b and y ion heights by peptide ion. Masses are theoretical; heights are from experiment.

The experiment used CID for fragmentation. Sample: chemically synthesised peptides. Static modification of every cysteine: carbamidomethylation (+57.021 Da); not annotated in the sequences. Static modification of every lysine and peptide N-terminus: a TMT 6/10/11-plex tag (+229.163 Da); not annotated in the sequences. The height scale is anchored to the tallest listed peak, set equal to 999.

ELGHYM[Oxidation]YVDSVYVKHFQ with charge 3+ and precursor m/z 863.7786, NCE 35
1080.066 -> I=999 (b14^2)
1050.593 -> I=866 (y6)
788.462 -> I=732 (y4)
720.837 -> I=666 (b10^2)
570.273 -> I=466 (b7^2)
618.851 -> I=466 (y8^2)
677.321 -> I=466 (b9^2)
488.742 -> I=400 (b6^2)
619.807 -> I=333 (b8^2)
887.530 -> I=333 (y5)
431.204 -> I=266 (y3)
525.800 -> I=266 (y6^2)
666.377 -> I=266 (b4)
770.371 -> I=200 (b11^2)
829.441 -> I=200 (b5)
851.903 -> I=200 (b12^2)
1148.595 -> I=200 (b15^2)
1236.694 -> I=200 (y8)
1351.721 -> I=200 (y9)
1353.635 -> I=200 (b9)
359.213 -> I=133 (b1)
415.224 -> I=133 (b5^2)
472.297 -> I=133 (b2)
529.318 -> I=133 (b3)
676.364 -> I=133 (y9^2)
807.430 -> I=133 (y11^2)
901.437 -> I=133 (b13^2)
962.479 -> I=133 (y13^2)
1149.662 -> I=133 (y7)
394.734 -> I=67 (y4^2)
575.335 -> I=67 (y7^2)
976.476 -> I=67 (b6)
1059.519 -> I=67 (y15^2)
1139.539 -> I=67 (b7)
1238.608 -> I=67 (b8)

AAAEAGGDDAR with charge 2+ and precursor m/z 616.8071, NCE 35
987.458 -> I=999 (b9)
246.156 -> I=689 (y2)
572.324 -> I=380 (b4)
872.431 -> I=350 (b8)
361.183 -> I=270 (y3)
661.290 -> I=200 (y7)
443.282 -> I=130 (b3)
643.361 -> I=130 (b5)
932.407 -> I=110 (y10)
301.207 -> I=90 (b1)
372.244 -> I=80 (b2)
590.253 -> I=80 (y6)
1058.495 -> I=80 (b10)
861.370 -> I=60 (y9)
476.210 -> I=40 (y4)
700.383 -> I=40 (b6)
431.188 -> I=30 (y9^2)
757.404 -> I=30 (b7)
790.333 -> I=30 (y8)

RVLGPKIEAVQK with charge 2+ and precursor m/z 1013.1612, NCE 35
1351.883 -> I=999 (b8)
674.440 -> I=989 (y4)
825.527 -> I=939 (b11^2)
1427.899 -> I=559 (y9)
676.445 -> I=519 (b8^2)
1650.047 -> I=470 (b11)
1521.988 -> I=460 (b10)
376.276 -> I=450 (y1)
504.334 -> I=390 (y2)
803.482 -> I=360 (y5)
1370.877 -> I=340 (y8)
711.964 -> I=290 (b9^2)
916.567 -> I=290 (y6)
1540.983 -> I=290 (y10)
598.424 -> I=280 (b3)
1640.051 -> I=280 (y11)
603.403 -> I=250 (y3)
761.498 -> I=240 (b10^2)
386.271 -> I=210 (b1)
1222.840 -> I=190 (b7)
1422.920 -> I=190 (b9)
655.445 -> I=170 (b4)
714.453 -> I=150 (y9^2)
770.995 -> I=140 (y10^2)
1109.756 -> I=140 (b6)
820.529 -> I=130 (y11^2)
485.340 -> I=100 (b2)
685.942 -> I=90 (y8^2)
611.924 -> I=80 (b7^2)
555.382 -> I=70 (b6^2)
1273.824 -> I=50 (y7)
752.498 -> I=40 (b5)
637.416 -> I=20 (y7^2)

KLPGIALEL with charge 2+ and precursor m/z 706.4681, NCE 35
640.921 -> I=999 (b8^2)
576.399 -> I=490 (b7^2)
519.857 -> I=360 (b6^2)
484.339 -> I=170 (b5^2)
587.428 -> I=80 (b1)
427.797 -> I=50 (b4^2)
700.512 -> I=50 (b2)
967.670 -> I=40 (b5)
1038.708 -> I=40 (b6)
1151.792 -> I=30 (b7)
712.424 -> I=20 (y7)
825.508 -> I=20 (y8)
854.586 -> I=10 (b4)

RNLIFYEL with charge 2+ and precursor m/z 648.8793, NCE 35
583.332 -> I=999 (b7^2)
518.811 -> I=310 (b6^2)
437.279 -> I=170 (b5^2)
873.551 -> I=130 (b5)
726.482 -> I=120 (b4)
363.745 -> I=70 (b4^2)
1036.614 -> I=70 (b6)
613.398 -> I=30 (b3)
386.271 -> I=20 (b1)
500.314 -> I=20 (b2)
571.276 -> I=20 (y4)
1165.657 -> I=20 (b7)
424.208 -> I=10 (y3)

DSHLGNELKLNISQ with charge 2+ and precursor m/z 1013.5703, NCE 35
840.478 -> I=999 (b11^2)
931.577 -> I=819 (y6)
897.020 -> I=719 (b12^2)
940.536 -> I=719 (b13^2)
982.479 -> I=440 (b7)
726.914 -> I=320 (b9^2)
783.456 -> I=220 (b10^2)
345.197 -> I=210 (b1)
1344.768 -> I=210 (y10)
841.475 -> I=200 (y13^2)
682.372 -> I=170 (b4)
569.288 -> I=140 (b3)
1681.943 -> I=120 (y13)
1044.661 -> I=100 (y7)
853.437 -> I=90 (b6)
1095.563 -> I=80 (b8)
1457.853 -> I=70 (y11)
739.394 -> I=50 (b5)
797.959 -> I=50 (y12^2)
1173.704 -> I=50 (y8)
1287.747 -> I=50 (y9)
432.229 -> I=40 (b2)
1452.821 -> I=40 (b9)
1565.905 -> I=30 (b10)
1594.911 -> I=30 (y12)
729.430 -> I=20 (y11^2)
587.356 -> I=10 (y8^2)
644.377 -> I=10 (y9^2)
1679.948 -> I=10 (b11)